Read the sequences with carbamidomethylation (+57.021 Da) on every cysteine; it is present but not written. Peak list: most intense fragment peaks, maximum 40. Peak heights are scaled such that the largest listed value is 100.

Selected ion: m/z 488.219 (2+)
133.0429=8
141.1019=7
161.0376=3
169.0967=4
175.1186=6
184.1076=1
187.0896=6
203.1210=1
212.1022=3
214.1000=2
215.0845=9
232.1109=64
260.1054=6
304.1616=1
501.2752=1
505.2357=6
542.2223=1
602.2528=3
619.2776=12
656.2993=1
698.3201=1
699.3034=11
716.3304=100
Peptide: CVPNSNER (prob. 0.99)
Elemental formula: C37H62N14O15S
Calculated monoisotopic mass: 974.4240 Da
Backbone bonds with an ion: 5 of 7
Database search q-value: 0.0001
Residues whose order the peaks leave open: C1-V2, S5-N6
Labelled peaks: 133.0429 is a1 | 175.1186 is y1 | 184.1076 is int PN-CO | 212.1022 is int PN | 232.1109 is a2 | 260.1054 is b2 | 304.1616 is y2 | 505.2357 is y4 | 542.2223 is int PNSNE | 602.2528 is y5-NH3 | 619.2776 is y5 | 698.3201 is y6-H2O | 699.3034 is y6-NH3 | 716.3304 is y6

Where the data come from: In terms of species, the sample is from Homo sapiens. The sample: strain: peripheral blood mononuclear cells; material: whole cell lysate; extract: affinity pull-down on immobilised UNC0965 (biotinylated UNC0638). The proteins underwent trypsin digestion. What were the spectra measured on? Q Exactive. Charge deconvolution was applied to those fragments whose charge was readable.